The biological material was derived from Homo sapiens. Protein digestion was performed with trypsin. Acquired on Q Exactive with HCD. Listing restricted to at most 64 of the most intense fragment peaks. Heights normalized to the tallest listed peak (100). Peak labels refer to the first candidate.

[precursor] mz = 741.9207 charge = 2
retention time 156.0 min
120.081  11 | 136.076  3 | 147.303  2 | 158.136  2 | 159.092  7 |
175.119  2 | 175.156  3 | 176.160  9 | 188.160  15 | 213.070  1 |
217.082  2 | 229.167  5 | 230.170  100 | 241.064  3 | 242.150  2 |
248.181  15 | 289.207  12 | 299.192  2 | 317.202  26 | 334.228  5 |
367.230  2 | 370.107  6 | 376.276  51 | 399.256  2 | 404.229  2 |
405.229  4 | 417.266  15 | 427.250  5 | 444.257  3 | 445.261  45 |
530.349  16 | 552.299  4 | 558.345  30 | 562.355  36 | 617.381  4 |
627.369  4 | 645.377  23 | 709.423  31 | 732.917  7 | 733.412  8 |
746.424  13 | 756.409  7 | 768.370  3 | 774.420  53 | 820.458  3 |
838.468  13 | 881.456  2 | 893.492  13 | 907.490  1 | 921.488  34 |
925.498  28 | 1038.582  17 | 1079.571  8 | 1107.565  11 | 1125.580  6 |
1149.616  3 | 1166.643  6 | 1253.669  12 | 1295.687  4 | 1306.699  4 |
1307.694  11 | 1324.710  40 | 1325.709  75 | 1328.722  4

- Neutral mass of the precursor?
  1481.827 Da; that is (m/z − 1.00728) times 2.

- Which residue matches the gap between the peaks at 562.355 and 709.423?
  A gap of 147.068 fits phenylalanine (F), residue mass 147.068.

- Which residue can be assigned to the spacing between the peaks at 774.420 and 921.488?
  The gap comes to 147.068. The residue that fits is phenylalanine (F), residue mass 147.068.

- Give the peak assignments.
  y1 = 376.28 | y2 = 562.36 | y3 = 709.42 | y4 = 838.47 | y5 = 925.50 | y6 = 1038.58 | y7 = 1166.64 | b1 = 317.20 | b2 = 445.26 | b3 = 558.35 | b4 = 645.38 | b5 = 774.42 | b6 = 921.49 | b7 = 1107.57 | y4-H2O = 820.46 | y5-H2O = 907.49 | y7-NH3 = 1149.62 | b2-H2O = 427.25 | b4-H2O = 627.37 | b5-H2O = 756.41 | a1 = 289.21 | a2 = 417.27 | a3 = 530.35 | a4 = 617.38 | a5 = 746.42 | a6 = 893.49 | a7 = 1079.57 | precursor-H2O 2+ = 732.92 | precursor-NH3 2+ = 733.41 | SE internal = 217.08 | QL internal = 242.15 | F immonium = 120.08 | W immonium = 159.09 | cleaved tag = 230.17

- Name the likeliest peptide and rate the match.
  (tmt)-SQLSEFWK(tmt)
Estimated confidence: confident

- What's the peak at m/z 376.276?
  mz=376.276; ion=y1; description=the last residue (K), charge 1+